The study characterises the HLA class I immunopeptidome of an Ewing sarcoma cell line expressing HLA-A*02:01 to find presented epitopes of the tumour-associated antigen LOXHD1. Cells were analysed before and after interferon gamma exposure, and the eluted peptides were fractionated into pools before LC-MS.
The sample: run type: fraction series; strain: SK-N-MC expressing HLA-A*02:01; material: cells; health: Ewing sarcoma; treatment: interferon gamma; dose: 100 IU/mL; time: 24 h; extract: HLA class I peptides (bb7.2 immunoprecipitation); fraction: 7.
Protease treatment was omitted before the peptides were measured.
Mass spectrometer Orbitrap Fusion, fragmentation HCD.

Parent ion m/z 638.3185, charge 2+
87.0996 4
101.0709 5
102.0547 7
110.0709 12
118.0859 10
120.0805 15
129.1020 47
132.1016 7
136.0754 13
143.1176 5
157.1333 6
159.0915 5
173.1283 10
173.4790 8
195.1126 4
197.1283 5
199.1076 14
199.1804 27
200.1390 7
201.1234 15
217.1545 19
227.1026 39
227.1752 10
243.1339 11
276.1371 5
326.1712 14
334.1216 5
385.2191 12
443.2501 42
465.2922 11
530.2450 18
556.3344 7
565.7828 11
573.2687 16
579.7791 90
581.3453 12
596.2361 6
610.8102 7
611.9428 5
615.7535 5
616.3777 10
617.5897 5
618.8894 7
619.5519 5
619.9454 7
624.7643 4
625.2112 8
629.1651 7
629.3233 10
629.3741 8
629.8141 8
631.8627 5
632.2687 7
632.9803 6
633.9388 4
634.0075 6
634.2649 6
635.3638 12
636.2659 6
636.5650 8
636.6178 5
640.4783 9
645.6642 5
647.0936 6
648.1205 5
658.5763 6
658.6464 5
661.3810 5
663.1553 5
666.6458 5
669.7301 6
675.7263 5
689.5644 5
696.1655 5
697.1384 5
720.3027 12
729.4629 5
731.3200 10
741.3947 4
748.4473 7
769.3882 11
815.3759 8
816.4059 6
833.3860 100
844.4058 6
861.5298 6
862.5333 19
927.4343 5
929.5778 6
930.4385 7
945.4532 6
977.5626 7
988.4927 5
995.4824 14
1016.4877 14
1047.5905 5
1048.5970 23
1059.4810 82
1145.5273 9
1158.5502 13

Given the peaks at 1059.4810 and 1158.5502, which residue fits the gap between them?
The gap equals 99.0692 and corresponds to valine (V), which has a residue mass of 99.0684.

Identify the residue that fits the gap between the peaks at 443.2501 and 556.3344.
Gap 113.0843: leucine or isoleucine (L/I), residue mass 113.0841.

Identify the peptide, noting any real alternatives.
1) KM[Oxidation]WEELPEVV [99%]

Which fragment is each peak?
imm E = 102.0547 | y_1 = 118.0859 | imm W = 159.0915 | y_2 = 217.1545 | b_2 = 276.1371 | internal-PEV = 326.1712 | y_4 = 443.2501 | b_8^2 = 530.2450 | y_5 = 556.3344 | b_9^2 = 579.7791 | b_5 = 720.3027 | b_6-64 = 769.3882 | b_6-18 = 815.3759 | b_6 = 833.3860 | b_7 = 930.4385 | b_8-64 = 995.4824 | b_8 = 1059.4810 | b_9 = 1158.5502

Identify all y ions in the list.
y1, y2, y4 and y5.

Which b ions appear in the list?
b2, b5, b6, b7, b8 and b9.

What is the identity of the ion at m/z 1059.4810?
m/z 1059.4810 is due to b_8, that is, the first 8 residues (KMWEELPE), charge 1+.

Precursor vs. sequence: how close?
The theoretical value, m/z 638.3181, yields a relative error of +0.6 ppm.